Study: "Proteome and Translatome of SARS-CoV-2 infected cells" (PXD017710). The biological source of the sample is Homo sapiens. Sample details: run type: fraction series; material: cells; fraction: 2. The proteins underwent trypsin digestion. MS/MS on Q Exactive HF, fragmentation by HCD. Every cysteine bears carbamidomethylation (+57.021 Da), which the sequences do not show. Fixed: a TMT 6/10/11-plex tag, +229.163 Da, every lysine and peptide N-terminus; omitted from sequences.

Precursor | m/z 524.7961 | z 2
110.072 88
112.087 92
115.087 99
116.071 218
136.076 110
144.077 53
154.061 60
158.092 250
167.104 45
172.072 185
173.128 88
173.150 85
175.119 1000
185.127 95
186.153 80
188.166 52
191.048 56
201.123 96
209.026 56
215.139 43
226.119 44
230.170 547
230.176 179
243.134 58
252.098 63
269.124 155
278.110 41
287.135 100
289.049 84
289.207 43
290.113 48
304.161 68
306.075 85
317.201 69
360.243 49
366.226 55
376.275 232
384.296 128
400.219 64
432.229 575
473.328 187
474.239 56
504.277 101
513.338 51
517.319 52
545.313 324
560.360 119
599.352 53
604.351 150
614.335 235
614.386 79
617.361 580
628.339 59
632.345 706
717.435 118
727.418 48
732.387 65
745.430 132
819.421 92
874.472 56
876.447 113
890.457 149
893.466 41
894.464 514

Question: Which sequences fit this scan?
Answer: SDLSLER
Confidence in the match: very strong

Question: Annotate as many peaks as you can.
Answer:
- 175.119: y1
- 304.161: y2
- 504.277: y4
- 617.361: y5
- 732.387: y6
- 317.201: b1
- 432.229: b2
- 545.313: b3
- 632.345: b4
- 745.430: b5
- 874.472: b6
- 158.092: y1-NH3
- 287.135: y2-NH3
- 400.219: y3-NH3
- 599.352: y5-H2O
- 614.335: b4-H2O
- 727.418: b5-H2O
- 289.207: a1
- 517.319: a3
- 604.351: a4
- 717.435: a5
- 173.128: int(LS-CO)
- 201.123: int(LS)
- 215.139: int(LE-CO)
- 243.134: int(LE)
- 112.087: imm. R-NH3
- 230.170: tag ion

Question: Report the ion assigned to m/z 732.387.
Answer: The identity of the m/z 732.387 peak is y6: the last 6 residues (DLSLER), charge 1+.

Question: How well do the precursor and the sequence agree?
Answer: The error is +1.3 ppm, given a calculated m/z of 524.7954.

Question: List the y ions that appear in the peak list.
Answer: y1, y2, y4, y5 and y6.